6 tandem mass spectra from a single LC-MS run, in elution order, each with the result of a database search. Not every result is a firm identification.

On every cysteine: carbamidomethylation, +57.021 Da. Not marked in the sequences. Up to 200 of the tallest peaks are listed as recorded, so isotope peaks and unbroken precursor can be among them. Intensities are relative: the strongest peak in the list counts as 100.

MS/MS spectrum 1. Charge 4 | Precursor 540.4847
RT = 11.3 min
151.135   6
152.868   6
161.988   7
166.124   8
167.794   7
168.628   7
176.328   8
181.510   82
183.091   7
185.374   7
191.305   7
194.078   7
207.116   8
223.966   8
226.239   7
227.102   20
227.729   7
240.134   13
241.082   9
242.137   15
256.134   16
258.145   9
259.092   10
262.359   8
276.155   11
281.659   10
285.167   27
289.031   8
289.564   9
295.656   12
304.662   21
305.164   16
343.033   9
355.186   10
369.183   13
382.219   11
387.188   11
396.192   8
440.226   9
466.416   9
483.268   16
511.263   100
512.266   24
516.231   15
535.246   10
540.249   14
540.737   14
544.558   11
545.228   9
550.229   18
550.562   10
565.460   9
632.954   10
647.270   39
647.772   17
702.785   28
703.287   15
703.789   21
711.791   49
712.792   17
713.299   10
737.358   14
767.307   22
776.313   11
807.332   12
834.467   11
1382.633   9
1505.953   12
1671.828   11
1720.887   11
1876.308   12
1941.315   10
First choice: AGRPEPEEDEEEEKEEEK [0.90]
Chemical formula: C87H135N23O41 | Monoisotopic mass: 2157.9186 Da | Precursor error: -4.1 ppm | Matched intensity: 56% | Protein match: Flagellar radial spoke protein 1 (RSP1, Q27YU0) | Protein's organism: Chlamydomonas reinhardtii | Observed mass: 2157.910 Da
Identified fragments:
276.155 y2
396.192 y6^2
647.270 y10^2
711.791 y11^2
776.313 y12^2
550.229 y13^3
285.167 b3
382.219 b4
511.263 b5
256.134 b5^2
304.662 b6^2
737.358 b7
369.183 b7^2
258.145 y2-18
387.188 y3-18
516.231 y4-18
702.785 y11-18^2
767.307 y12-18^2
295.656 b6-18^2
483.268 a5
227.102 internal-PE
241.082 internal-EE-18
259.092 internal-EE
440.226 internal-GRPE
305.164 b6^2 isotope
512.266 b5 isotope
550.562 y13^3 isotope
647.772 y10^2 isotope
703.287 y11-18^2 isotope
703.789 y11-18^2 2nd isotope

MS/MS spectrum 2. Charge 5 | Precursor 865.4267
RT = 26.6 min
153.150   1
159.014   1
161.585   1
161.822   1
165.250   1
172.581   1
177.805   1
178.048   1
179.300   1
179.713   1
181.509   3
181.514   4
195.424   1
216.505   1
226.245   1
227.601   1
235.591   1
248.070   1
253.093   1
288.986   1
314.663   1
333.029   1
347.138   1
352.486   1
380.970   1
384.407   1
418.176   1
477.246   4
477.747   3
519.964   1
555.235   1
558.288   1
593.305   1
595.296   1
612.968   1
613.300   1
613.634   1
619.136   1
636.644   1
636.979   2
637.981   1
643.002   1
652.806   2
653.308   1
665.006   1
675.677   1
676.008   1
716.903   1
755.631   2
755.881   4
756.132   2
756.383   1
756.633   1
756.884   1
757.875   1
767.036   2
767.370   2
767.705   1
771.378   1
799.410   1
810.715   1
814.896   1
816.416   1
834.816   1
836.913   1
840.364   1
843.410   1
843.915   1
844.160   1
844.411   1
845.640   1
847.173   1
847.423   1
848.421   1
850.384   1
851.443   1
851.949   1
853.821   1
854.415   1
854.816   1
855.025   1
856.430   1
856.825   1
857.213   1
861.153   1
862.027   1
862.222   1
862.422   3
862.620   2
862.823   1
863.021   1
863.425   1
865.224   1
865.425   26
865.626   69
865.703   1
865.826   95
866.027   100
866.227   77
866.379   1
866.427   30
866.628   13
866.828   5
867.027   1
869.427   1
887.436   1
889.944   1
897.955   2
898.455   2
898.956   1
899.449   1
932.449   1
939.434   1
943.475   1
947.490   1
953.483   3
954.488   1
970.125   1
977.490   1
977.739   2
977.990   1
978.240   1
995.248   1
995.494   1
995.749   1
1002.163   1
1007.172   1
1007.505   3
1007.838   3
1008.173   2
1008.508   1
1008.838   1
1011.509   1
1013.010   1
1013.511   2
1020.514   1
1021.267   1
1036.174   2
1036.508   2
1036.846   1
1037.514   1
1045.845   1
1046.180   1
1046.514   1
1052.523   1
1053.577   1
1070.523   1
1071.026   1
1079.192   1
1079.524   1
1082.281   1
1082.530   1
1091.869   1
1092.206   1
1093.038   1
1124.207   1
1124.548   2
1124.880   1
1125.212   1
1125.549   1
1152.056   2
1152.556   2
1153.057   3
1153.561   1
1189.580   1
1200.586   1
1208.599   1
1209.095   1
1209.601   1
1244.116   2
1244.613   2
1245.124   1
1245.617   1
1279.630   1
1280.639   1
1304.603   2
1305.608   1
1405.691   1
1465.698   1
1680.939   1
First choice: SCVAHDAVVLHDPLNHAAIYDMVPRPPEQHPGNSYLFR [0.99]
Chemical formula: C192H288N56O55S2 | Monoisotopic mass: 4322.0902 Da | Precursor error: +1.6 ppm | Matched intensity: 63% | Protein match: Ion transport domain-containing protein (CHLRE_02g112200v5, A0A2K3E314) | Protein's organism: Chlamydomonas reinhardtii | Observed mass: 4322.097 Da
Identified fragments:
799.410 y6
856.430 y7
953.483 y8
477.246 y8^2
771.378 y13^2
897.955 y15^2
947.490 y16^2
1013.010 y17^2
675.677 y17^3
1070.523 y18^2
1152.056 y19^2
1208.599 y20^2
1244.116 y21^2
1279.630 y22^2
1007.172 y26^3
248.070 b2
347.138 b3
418.176 b4
555.235 b5
840.364 b8
939.434 b9
1052.523 b10
1189.580 b11
595.296 b11^2
1304.603 b12
652.806 b12^2
757.875 b14^2
814.896 b15^2
612.968 b17^3
636.644 b18^3
767.036 b21^3
810.715 b22^3
1124.207 b30^3
1200.586 y10-18
862.027 parent-17^5
865.425 parent^5
477.747 y8^2 isotope
613.300 b17^3 isotope
613.634 b17^3 2nd isotope
653.308 b12^2 isotope
676.008 y17^3 isotope
767.370 b21^3 isotope
767.705 b21^3 2nd isotope
862.222 parent-17^5 isotope
862.422 parent-17^5 2nd isotope
862.620 parent-17^5 3rd isotope
865.626 parent^5 isotope
865.826 parent^5 2nd isotope
866.027 parent^5 3rd isotope
898.455 y15^2 isotope
898.956 y15^2 2nd isotope
954.488 y8 isotope
1007.505 y26^3 isotope
1007.838 y26^3 2nd isotope
1008.173 y26^3 3rd isotope
1013.511 y17^2 isotope
1071.026 y18^2 isotope
1124.548 b30^3 isotope
1124.880 b30^3 2nd isotope
1125.212 b30^3 3rd isotope
1152.556 y19^2 isotope
1153.057 y19^2 2nd isotope
1153.561 y19^2 3rd isotope
1209.095 y20^2 isotope
1209.601 y20^2 2nd isotope
1244.613 y21^2 isotope
1245.124 y21^2 2nd isotope
1245.617 y21^2 3rd isotope
1305.608 b12 isotope

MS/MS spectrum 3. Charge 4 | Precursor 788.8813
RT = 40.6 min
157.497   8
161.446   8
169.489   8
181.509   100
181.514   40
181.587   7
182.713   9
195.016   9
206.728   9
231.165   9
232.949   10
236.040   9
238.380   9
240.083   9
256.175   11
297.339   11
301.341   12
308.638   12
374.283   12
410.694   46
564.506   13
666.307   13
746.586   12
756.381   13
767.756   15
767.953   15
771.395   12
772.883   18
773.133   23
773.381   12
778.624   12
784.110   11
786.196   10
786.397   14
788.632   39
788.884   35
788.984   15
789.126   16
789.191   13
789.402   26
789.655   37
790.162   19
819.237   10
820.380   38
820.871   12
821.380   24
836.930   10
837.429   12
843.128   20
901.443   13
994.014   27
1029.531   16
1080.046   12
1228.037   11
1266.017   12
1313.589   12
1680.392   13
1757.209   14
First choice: VKDIAEADFGRLEIDLAEAEM(ox)PGLM(ox)ACR [0.60]
Observed mass: 3151.496 Da
Identified fragments:
666.307 y5
820.380 y7
410.694 y7^2
1313.589 y23^2
836.930 b15^2
756.381 y7-64
772.883 parent-64^4
788.884 parent^4
773.133 parent-64^4 isotope
773.381 parent-64^4 2nd isotope
821.380 y7 isotope
837.429 b15^2 isotope

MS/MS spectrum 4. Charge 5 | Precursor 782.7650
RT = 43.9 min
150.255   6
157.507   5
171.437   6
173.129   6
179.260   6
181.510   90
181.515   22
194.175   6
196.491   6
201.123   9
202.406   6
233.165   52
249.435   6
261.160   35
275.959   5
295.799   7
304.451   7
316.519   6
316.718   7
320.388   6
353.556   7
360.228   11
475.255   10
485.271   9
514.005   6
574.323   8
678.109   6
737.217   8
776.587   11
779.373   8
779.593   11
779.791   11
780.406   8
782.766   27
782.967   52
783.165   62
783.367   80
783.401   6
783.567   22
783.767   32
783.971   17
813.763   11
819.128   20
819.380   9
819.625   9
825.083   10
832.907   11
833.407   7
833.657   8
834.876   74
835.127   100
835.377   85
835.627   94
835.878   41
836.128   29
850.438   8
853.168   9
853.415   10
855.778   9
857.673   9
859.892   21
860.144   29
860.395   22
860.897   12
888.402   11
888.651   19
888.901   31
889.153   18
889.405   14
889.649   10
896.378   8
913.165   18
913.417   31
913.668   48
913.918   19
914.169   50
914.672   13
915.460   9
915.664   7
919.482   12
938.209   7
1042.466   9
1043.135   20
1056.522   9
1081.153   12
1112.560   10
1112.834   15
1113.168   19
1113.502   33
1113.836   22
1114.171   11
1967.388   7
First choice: FLVDVPNMEEVVRENIAYHM(ox)AYAHQCVSEASER [0.55]
Observed mass: 3908.789 Da
Identified fragments:
896.378 y15^2
1042.466 y26^3
1112.834 y28^3
261.160 b2
360.228 b3
475.255 b4
574.323 b5
233.165 a2
782.766 parent^5
782.967 parent^5 isotope
783.165 parent^5 2nd isotope
783.367 parent^5 3rd isotope
1113.168 y28^3 isotope
1113.502 y28^3 2nd isotope
1113.836 y28^3 3rd isotope

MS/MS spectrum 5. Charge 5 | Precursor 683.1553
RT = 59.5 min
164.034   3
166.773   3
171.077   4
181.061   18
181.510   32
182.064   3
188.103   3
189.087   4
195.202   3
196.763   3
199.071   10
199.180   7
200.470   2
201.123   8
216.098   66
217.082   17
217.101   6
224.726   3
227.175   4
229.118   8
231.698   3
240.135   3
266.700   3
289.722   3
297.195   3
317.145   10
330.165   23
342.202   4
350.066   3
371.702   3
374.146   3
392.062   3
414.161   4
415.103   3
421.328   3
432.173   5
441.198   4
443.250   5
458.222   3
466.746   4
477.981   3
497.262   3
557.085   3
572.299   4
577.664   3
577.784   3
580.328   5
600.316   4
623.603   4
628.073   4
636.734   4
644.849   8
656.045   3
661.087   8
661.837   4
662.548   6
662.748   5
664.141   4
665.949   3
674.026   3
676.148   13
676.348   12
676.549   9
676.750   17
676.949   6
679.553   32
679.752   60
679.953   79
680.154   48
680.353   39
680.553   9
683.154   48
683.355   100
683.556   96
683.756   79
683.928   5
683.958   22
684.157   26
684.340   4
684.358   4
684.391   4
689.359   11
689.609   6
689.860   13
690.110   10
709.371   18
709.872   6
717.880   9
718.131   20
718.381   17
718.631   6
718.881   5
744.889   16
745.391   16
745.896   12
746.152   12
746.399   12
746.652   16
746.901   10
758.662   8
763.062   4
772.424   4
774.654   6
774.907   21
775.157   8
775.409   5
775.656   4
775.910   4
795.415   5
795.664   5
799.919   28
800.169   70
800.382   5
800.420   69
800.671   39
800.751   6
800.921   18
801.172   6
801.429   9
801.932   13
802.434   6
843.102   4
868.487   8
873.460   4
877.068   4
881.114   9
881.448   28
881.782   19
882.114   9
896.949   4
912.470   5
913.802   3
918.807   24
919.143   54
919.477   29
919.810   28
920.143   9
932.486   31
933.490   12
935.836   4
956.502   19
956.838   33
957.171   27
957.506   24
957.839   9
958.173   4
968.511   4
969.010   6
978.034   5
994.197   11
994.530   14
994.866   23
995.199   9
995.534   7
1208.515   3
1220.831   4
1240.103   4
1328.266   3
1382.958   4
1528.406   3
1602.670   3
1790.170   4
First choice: SQTDLLIDQLHEAFAQLAEEKVPGINKM(ox)EK [0.90]
Chemical formula: C149H243N39O50S | Monoisotopic mass: 3410.7392 Da | Precursor error: +0.3 ppm | Matched intensity: 57% | Observed mass: 3410.740 Da
Identified fragments:
932.486 y8
466.746 y8^2
580.328 y10^2
644.849 y11^2
709.371 y12^2
744.889 y13^2
881.114 y23^3
918.807 y24^3
956.502 y25^3
994.197 y26^3
216.098 b2
317.145 b3
432.173 b4
868.487 y8-64
199.071 b2-17
414.161 b4-18
896.949 b16-18^2
188.103 a2
679.553 parent-18^5
679.752 parent-17^5
683.154 parent^5
330.165 internal-TDL
342.202 internal-DLL
443.250 internal-TDLL
458.222 internal-QTDL
217.101 b2 isotope
679.953 parent-17^5 isotope
680.154 parent-17^5 2nd isotope
680.353 parent-17^5 3rd isotope
683.355 parent^5 isotope
683.556 parent^5 2nd isotope
683.756 parent^5 3rd isotope
709.872 y12^2 isotope
745.391 y13^2 isotope
745.896 y13^2 2nd isotope
746.399 y13^2 3rd isotope
881.448 y23^3 isotope
881.782 y23^3 2nd isotope
882.114 y23^3 3rd isotope
919.143 y24^3 isotope
919.477 y24^3 2nd isotope
919.810 y24^3 3rd isotope
933.490 y8 isotope
956.838 y25^3 isotope
957.171 y25^3 2nd isotope
957.506 y25^3 3rd isotope
994.530 y26^3 isotope
994.866 y26^3 2nd isotope
995.199 y26^3 3rd isotope

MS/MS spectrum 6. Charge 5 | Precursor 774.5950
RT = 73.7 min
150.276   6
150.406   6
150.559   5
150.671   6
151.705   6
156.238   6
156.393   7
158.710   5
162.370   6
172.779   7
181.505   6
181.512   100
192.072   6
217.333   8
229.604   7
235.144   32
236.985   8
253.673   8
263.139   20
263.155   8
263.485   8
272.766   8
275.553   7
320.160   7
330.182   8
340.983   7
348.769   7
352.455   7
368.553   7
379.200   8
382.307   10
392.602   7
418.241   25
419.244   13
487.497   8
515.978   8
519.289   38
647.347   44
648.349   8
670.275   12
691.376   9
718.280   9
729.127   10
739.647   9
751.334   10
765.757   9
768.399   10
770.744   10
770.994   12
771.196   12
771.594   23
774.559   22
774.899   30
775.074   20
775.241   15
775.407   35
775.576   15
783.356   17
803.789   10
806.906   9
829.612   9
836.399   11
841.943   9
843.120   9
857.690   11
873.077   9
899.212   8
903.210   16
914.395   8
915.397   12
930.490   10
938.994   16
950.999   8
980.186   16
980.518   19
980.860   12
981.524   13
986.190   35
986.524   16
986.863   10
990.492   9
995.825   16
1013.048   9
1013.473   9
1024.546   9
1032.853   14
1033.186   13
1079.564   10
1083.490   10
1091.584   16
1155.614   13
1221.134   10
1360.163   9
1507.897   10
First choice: YVYDELMPAIMNLAAQAVTQHVHGSGALLQQTGSVR [0.60]
Observed mass: 3867.939 Da
Identified fragments:
418.241 y4
519.289 y5
647.347 y6
263.139 b2
670.275 b5
783.356 b6
914.395 b7
379.200 y7-18^2
235.144 a2
770.994 parent-18^5
771.196 parent-17^5
419.244 y4 isotope
648.349 y6 isotope

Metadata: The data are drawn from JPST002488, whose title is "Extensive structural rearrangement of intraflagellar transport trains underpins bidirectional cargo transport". The origin of the sample is Chlamydomonas reinhardtii. The study determines the structure of retrograde intraflagellar transport trains in Chlamydomonas cilia using cryo-electron tomography and in situ cross-linking mass spectrometry. Cilia from a temperature-sensitive dynein-2 mutant, shifted to the restrictive temperature to enrich retrograde trains, were cross-linked with DSSO during deciliation. Size-exclusion fractions of the digest were analysed by LC-MS in two independent preparations. Proteolytic enzyme: trypsin. For these measurements the instrument was Orbitrap Eclipse.